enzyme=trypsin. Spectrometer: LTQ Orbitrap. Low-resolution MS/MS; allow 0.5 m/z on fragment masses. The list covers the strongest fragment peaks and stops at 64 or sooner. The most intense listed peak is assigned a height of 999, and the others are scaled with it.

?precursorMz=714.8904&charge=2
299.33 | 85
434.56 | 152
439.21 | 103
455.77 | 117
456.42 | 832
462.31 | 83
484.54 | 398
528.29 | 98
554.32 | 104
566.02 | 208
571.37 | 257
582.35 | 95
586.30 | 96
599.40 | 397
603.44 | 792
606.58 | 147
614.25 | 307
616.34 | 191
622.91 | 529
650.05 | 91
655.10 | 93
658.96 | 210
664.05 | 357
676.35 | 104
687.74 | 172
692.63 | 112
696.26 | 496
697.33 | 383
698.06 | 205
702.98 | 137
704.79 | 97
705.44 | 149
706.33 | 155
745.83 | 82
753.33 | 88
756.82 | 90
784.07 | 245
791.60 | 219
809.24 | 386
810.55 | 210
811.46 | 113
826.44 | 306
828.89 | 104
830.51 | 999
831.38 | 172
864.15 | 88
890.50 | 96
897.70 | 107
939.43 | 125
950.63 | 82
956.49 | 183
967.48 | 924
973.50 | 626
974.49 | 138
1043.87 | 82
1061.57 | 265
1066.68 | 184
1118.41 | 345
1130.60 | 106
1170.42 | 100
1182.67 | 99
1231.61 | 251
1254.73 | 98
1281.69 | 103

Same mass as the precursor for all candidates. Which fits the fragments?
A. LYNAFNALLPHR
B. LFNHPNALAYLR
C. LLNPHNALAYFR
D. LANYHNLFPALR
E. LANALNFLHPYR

Answer: D (LANYHNLFPALR). Matched b and y ions: 5 for A, 4 for B, 2 for C, 15 for D and 5 for E.

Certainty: very high
Assignments: 299.33 b3 | 439.21 y4-17 | 456.42 y4 | 462.31 b4 | 484.54 y8(2+) | 566.02 y9(2+) | 571.37 a5 or b10(2+) | 582.35 b5-17 | 586.30 y5-17 | 599.40 b5 | 603.44 y5 | 622.91 y10(2+) | 826.44 b7 | 830.51 y7 | 831.38 y7 M+1 | 950.63 y8-17 | 956.49 b8-17 | 967.48 y8 | 973.50 b8 | 974.49 b8 M+1 | 1130.60 y9 | 1254.73 b11